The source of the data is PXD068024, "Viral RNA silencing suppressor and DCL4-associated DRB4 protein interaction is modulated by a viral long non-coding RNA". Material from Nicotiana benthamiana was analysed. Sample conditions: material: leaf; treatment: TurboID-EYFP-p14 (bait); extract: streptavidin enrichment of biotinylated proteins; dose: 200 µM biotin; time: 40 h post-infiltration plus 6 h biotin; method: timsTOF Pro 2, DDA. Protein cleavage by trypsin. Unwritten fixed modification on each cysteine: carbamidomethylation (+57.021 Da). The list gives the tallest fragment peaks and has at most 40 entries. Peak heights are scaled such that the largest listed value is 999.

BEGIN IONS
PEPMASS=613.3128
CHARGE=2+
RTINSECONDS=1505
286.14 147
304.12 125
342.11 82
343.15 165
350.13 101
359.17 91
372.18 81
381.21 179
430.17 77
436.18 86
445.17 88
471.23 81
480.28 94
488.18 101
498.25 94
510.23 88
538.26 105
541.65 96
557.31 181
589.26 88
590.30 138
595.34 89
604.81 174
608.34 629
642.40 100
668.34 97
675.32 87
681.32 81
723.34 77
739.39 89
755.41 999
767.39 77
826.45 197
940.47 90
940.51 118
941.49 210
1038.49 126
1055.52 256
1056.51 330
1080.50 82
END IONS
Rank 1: GIDNAFQVYAK
Posterior probability: 99%
Mods: none; Formula: C56H84N14O17; Monoisotopic mass: 1224.6139 Da; Error: -2.3 ppm; Explained intensity: 48%; Measured neutral mass: 1224.611 Da; Stretches of unproven order: G1-I2, Y9-K11
Assignments: 286.14 b3+, 381.21 y3+, 471.23 b5+, 480.28 y4+, 604.81 parent-NH3++, 608.34 y5+, 755.41 y6+, 826.45 y7+, 940.47 y8+, 1038.49 y9-NH3+, 1055.52 y9+